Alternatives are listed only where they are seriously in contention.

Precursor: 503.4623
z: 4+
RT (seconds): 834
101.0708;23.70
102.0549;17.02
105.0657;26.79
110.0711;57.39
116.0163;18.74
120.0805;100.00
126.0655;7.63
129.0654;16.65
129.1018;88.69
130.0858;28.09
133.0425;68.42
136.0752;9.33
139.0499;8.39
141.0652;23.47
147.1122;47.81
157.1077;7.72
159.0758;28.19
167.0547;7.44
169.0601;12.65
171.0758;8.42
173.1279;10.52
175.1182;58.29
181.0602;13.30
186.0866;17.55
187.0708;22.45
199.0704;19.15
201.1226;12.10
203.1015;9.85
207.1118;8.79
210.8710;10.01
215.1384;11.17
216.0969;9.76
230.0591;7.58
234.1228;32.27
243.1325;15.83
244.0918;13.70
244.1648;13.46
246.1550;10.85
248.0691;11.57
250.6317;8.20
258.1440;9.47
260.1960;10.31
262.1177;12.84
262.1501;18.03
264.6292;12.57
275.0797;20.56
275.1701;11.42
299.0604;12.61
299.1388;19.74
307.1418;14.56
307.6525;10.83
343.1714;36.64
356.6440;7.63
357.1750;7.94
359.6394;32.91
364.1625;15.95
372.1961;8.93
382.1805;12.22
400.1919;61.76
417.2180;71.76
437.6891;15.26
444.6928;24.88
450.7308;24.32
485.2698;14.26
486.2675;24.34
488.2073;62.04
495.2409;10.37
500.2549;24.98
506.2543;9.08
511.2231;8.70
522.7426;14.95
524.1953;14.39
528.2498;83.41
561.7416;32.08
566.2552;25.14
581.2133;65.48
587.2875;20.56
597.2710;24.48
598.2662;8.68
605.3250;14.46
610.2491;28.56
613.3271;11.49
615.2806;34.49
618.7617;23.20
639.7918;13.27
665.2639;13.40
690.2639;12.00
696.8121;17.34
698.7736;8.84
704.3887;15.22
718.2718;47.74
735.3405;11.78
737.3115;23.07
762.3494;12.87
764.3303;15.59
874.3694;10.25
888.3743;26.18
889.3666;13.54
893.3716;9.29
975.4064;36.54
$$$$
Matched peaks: y1 +K (147.1122), y2 +C(cam) (307.1418), y3 +G (364.1625), y4 +C(cam) (524.1953), y5 +G (581.2133), y6 +H (718.2718), y6++ (359.6394), y8 +GL (888.3743), y8++ (444.6928), y9 +S (975.4064), y9++ (488.2073), y10++ +F (561.7416), y11++ +N (618.7617), y12++ +C(cam) (698.7736), b3 +RGE (343.1714), b4 +G (400.1919), b5 +Q (528.2498), b5++ (264.6292), b6 +S (615.2806), y1-H2O (129.1018), y1-NH3 (130.0858), y11-NH3++ (610.2491), y12-NH3++ (690.2639), b4-H2O (382.1805), b5-NH3 (511.2231), b6-H2O (597.2710), b6-H2O++ (299.1388), a4 (372.1961), a5 (500.2549), a6 (587.2875), int. GE-CO (159.0758), int. GE-H2O (169.0601), int. GQ (186.0866), int. GE (187.0708), int. QS (216.0969), int. SC(cam)-H2O (230.0591), int. NF-CO (234.1228), int. GEG (244.0918), int. SC(cam) (248.0691), int. SGL (258.1440), int. NF (262.1177), int. C(cam)N (275.0797), immonium Q (101.0708), immonium E (102.0549), immonium H (110.0711), immonium F (120.0805), immonium C(cam) (133.0425)
Peptide: RGEGQSC(cam)NFSGLHGC(cam)GC(cam)K, probability 0.99
Mods: carbamidomethylation on C7, carbamidomethylation on C15 and carbamidomethylation on C17
Molecular formula: C78H123N29O28S3
Calculated monoisotopic mass: 2009.8254 Da
Precursor mass error: -2.7 ppm
Intensity explained: 64%
Bond coverage: 14 of 17
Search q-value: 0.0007
Observed mass: 2009.820 Da

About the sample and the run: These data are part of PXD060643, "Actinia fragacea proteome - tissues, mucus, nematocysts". Source species: Actinia fragacea. The sample: extract: SDT buffer protein extract, trypsin digest. Proteolysis was carried out with trypsin. Instrument = Q Exactive HF; fragmentation = HCD.